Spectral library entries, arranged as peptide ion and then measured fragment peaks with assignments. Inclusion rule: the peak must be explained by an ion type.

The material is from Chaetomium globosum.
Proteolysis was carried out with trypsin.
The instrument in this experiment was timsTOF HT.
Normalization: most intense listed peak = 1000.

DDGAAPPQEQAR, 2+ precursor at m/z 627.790
m/z 1024.521: 33 [y10];
m/z 967.491: 25 [y9];
m/z 896.463: 197 [y8];
m/z 825.421: 1000 [y7];
m/z 808.398: 19 [y7-NH3];
m/z 728.370: 269 [y6];
m/z 711.342: 15 [y6-NH3];
m/z 631.308: 29 [y5];
m/z 619.275: 30 [precursor-NH3(2+)];
m/z 618.784: 47 [precursor-H2O(2+)];
m/z 527.216: 72 [b6];
m/z 503.257: 56 [y4];
m/z 448.737: 101 [y8(2+)];
m/z 430.157: 160 [b5];
m/z 413.215: 707 [y7(2+)];
m/z 412.144: 37 [b5-H2O];
m/z 404.209: 16 [y7-H2O(2+)];
m/z 402.163: 57 [a5];
m/z 374.213: 35 [y3];
m/z 364.686: 52 [y6(2+)];
m/z 359.120: 259 [b4];
m/z 341.106: 55 [b4-H2O];
m/z 331.125: 91 [a4];
m/z 315.128: 17 [int. DGAA];
m/z 288.083: 190 [b3];
m/z 244.093: 32 [int. DGA];
m/z 231.061: 47 [b2]
Match confidence: 0.99